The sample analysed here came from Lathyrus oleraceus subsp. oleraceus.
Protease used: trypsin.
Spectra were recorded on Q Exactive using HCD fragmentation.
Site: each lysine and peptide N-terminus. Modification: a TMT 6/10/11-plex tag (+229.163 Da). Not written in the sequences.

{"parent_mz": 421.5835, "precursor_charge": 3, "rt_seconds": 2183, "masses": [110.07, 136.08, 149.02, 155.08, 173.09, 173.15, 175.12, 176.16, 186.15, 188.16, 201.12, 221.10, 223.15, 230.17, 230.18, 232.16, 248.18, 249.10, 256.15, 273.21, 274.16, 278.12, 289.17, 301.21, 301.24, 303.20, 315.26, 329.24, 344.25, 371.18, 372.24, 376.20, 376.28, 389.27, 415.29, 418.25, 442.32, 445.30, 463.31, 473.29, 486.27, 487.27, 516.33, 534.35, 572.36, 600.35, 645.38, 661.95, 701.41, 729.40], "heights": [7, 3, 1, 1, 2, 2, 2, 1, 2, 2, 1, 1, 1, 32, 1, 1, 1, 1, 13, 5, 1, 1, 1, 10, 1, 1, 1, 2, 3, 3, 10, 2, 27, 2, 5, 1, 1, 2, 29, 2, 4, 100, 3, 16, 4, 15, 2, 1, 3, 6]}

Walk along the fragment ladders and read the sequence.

Precursor m/z 421.5835, charge 3+, neutral mass 1261.729 Da.

y series | from C-terminus | start H2O + H+ (19.018):
y1 376.28: +357.26 = K(+229.16)
y2 463.31: +87.03 = S
y3 534.35: +71.04 = A
Interval from the last y ion to the full peptide (MH+): 728.39 = an unread stretch

From the N-terminus, the b series, with one proton (1.007) as its origin:
b1 301.21: +300.20 = A with the terminal +229.16
b2 372.24: +71.03 = A
b3 487.27: +115.03 = D
b4 600.35: +113.08 = L/I
b5 729.40: +129.05 = E
Gap from the last b ion to MH+ - H2O: 515.33 = an unread stretch

Assigned peptide AADLEASK, theoretical mass 1261.728 Da. Telling L from I takes more than these masses.

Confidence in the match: very strong
Peak annotations:
223.15 → y2-H2O++
230.17 → cleaved tag
232.16 → y2++
273.21 → a1
301.21 → b1
344.25 → a2
372.24 → b2
376.28 → y1
445.30 → y2-H2O
463.31 → y2
487.27 → b3
516.33 → y3-H2O
534.35 → y3
572.36 → a4
600.35 → b4
645.38 → y4-H2O
701.41 → a5
729.40 → b5